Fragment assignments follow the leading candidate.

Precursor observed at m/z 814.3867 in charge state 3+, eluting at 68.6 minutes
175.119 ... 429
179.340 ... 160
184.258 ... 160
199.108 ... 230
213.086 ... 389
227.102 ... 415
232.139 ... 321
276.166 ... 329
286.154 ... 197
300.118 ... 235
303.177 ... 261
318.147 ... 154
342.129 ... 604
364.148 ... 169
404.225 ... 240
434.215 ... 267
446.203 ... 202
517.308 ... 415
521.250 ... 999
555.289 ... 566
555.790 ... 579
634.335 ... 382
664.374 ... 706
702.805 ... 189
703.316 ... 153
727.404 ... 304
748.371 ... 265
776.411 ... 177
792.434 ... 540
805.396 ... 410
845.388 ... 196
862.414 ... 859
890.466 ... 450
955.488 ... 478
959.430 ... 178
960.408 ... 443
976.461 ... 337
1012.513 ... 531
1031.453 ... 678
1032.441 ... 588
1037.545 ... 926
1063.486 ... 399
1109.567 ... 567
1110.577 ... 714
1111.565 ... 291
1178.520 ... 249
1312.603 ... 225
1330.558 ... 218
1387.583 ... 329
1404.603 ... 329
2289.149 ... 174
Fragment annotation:
175.119	y1
232.139	y2
303.177	y3
434.215	y4
521.250	y5
634.335	y6
748.371	y7
805.396	y8
862.414	y9
976.461	y10
1063.486	y11
1178.520	y12
1404.603	y14
702.805	y14^2
727.404	b6
890.466	b7
1037.545	b8
286.154	y3-NH3
845.388	y9-NH3
959.430	y10-NH3
1387.583	y14-NH3
199.108	int(PE-CO)
227.102	int(PE)
342.129	int(PED)
364.148	int(AEY)
446.203	int(NLSM)
Matches:
1. KVWLAEYFPEDSNGGNLSMAGR (99%)
Calculated monoisotopic mass: 2440.1481 Da
Mass error: -4.0 ppm
Explained intensity: 50%
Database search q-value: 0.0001
Protein: Xylulose 5-phosphate/Fructose 6-phosphate phosphoketolase N-terminal domain-containing protein (ASPBRDRAFT_137379, A0A1L9U589)
Taxon: Aspergillus brasiliensis
Precursor neutral mass: 2440.138 Da
Residues whose order the peaks leave open: K1-E6, P9-E10

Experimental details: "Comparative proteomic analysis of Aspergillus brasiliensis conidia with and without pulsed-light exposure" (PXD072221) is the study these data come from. The biological source of the sample is Aspergillus brasiliensis CBS 101740. The sample: strain: CBS 101740; material: conidia; treatment: untreated control; dose: 0 J/cm2. The digestion used trypsin. Measurements were performed with Q Exactive HF as the instrument.